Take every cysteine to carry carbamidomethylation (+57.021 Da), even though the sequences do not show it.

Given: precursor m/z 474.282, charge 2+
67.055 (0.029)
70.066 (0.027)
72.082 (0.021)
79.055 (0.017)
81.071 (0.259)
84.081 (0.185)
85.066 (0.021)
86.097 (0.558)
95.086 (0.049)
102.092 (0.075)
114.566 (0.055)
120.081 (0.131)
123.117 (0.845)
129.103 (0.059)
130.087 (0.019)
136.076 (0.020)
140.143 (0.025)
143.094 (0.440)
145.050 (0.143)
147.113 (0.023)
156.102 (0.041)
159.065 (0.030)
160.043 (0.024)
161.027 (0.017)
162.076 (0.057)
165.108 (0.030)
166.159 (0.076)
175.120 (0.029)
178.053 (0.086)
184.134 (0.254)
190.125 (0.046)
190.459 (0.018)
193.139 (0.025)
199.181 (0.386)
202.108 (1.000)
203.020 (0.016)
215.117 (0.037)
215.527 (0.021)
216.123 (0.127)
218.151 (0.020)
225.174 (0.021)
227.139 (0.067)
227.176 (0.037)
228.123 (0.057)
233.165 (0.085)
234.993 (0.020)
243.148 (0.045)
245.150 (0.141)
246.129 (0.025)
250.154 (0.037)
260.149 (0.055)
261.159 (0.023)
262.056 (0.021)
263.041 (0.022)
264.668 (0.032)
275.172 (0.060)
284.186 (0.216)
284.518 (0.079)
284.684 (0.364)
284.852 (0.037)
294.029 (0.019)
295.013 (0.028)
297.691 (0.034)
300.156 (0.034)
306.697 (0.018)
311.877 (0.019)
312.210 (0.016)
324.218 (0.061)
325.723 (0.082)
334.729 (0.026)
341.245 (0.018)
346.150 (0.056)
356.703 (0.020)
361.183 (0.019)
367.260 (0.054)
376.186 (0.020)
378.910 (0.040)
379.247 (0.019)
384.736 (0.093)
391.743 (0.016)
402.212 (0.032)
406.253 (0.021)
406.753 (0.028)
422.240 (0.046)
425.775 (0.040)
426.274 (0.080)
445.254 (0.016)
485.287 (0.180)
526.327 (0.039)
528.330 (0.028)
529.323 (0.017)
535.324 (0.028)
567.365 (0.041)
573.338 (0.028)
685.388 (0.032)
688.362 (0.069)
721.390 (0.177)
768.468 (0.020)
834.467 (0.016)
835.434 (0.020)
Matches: {"LIGELFGAK": "99%"}
Chemical formula: C45H74N10O12
Calculated mass: 946.5488 Da
Intensity explained: 21%
Protein: NAD(P)-binding domain-containing protein (Esi_0138_0001, D7FJU6)
Protein's organism: Ectocarpus siliculosus
Order not fixed by the main ion series: G3-E4
Ions assigned: y1 +K = 147.11 | y2 +A = 218.15 | y3 +G = 275.17 | y4 +F = 422.24 | y5 +L = 535.32 | y7 +GE = 721.39 | y8 +I = 834.47 | b2 +LI = 227.18 | b5 +GEL = 526.33 | y1-H2O = 129.10 | y1-NH3 = 130.09 | a2 = 199.18 | imm K-NH3 = 84.08 | imm L/I = 86.10 | imm F = 120.08

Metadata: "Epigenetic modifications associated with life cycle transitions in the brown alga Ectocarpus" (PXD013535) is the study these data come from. Taxonomy: Ectocarpus siliculosus. Sample details: strain: Ec32; material: histones from isolated nuclei; extract: acid-extracted histones, SDS-PAGE gel band, protease digest. Digestion protease: trypsin. Instrument: Q Exactive HF-X, HCD.